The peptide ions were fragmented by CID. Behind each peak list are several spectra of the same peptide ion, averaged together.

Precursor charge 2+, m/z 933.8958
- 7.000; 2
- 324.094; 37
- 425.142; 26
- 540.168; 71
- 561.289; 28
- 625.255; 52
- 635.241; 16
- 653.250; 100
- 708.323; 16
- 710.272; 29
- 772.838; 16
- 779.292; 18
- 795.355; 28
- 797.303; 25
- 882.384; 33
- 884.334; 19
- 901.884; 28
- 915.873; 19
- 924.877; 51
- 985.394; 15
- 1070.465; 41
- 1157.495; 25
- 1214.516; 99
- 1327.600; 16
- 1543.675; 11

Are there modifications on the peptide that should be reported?
Yes, namely carbamidomethylation on C2 and oxidation on M12.

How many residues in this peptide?
Residue count: 17.

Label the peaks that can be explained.
561.29 (y5), 708.32 (y6), 795.36 (y7), 882.38 (y8), 1070.47 (y10), 1157.50 (y11), 1214.52 (y12), 1327.60 (y13), 1543.68 (y15), 324.09 (b2), 425.14 (b3), 540.17 (b4), 653.25 (b5), 710.27 (b6), 797.30 (b7), 884.33 (b8), 635.24 (b5-H2O), 779.29 (b7-H2O), 625.26 (a5), 901.88 (p-CH4SO^2+), 924.88 (p-H2O^2+)

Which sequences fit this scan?
  YC[Carbamidomethyl]TDIGSSTSSM[Oxidation]GSLER	confident, 99%

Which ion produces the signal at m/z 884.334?
Ion: b8. m/z: 884.334. Corresponds to the first 8 residues (YCTDIGSS), charge 1+.

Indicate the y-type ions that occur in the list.
y5, y6, y7, y8, y10, y11, y12, y13 and y15.

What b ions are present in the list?
b2, b3, b4, b5, b6, b7 and b8.

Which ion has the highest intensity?
The signal at m/z 653.250 is annotated b5: the first 5 residues (YCTDI), charge 1+.